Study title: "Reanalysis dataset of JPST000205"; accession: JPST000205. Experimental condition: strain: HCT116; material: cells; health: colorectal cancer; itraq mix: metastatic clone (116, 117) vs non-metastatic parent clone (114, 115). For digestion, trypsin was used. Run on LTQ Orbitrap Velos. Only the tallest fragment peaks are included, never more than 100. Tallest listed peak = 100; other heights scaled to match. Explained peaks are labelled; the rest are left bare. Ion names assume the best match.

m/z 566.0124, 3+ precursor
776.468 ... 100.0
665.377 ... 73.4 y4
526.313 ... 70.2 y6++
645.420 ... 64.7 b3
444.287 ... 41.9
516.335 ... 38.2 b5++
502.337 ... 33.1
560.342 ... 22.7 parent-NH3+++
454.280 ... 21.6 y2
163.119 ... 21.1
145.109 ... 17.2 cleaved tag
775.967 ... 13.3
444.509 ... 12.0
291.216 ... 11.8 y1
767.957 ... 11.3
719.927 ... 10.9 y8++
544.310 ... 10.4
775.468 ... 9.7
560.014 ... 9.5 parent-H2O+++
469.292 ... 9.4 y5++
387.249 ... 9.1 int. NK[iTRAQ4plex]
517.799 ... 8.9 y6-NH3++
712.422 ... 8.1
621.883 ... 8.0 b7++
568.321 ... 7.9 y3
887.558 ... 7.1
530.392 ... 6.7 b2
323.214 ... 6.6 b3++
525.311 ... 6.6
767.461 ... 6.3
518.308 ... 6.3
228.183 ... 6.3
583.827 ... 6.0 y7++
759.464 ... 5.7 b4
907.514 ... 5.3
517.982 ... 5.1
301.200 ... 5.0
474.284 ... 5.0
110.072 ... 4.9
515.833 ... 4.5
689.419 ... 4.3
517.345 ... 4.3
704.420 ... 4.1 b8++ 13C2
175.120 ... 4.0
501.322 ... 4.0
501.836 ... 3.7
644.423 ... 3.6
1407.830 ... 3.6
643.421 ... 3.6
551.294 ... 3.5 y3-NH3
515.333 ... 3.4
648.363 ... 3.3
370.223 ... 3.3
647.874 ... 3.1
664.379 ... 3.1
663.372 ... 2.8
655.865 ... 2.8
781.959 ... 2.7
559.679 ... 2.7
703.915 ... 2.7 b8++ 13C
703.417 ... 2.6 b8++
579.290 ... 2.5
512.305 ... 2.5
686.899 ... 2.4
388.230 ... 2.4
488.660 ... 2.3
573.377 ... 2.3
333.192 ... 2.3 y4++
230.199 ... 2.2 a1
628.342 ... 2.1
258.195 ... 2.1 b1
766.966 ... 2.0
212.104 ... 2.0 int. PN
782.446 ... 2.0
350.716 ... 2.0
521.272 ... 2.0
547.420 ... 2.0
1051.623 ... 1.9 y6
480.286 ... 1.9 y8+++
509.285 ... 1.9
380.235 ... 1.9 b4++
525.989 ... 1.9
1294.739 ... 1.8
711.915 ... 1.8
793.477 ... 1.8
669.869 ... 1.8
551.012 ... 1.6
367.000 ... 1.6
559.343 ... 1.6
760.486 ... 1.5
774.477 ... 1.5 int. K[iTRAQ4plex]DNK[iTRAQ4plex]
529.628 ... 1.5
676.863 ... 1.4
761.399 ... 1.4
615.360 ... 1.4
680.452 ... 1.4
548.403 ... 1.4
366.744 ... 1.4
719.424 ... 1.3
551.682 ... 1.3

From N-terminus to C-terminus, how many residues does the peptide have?
Residue count: 9.

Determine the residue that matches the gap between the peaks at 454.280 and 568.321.
Measured gap 114.041 versus residue mass 114.043: a match to asparagine (N).

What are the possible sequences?
[iTRAQ4plex]-LK[iTRAQ4plex]DNK[iTRAQ4plex]PNYK[iTRAQ4plex], 0.99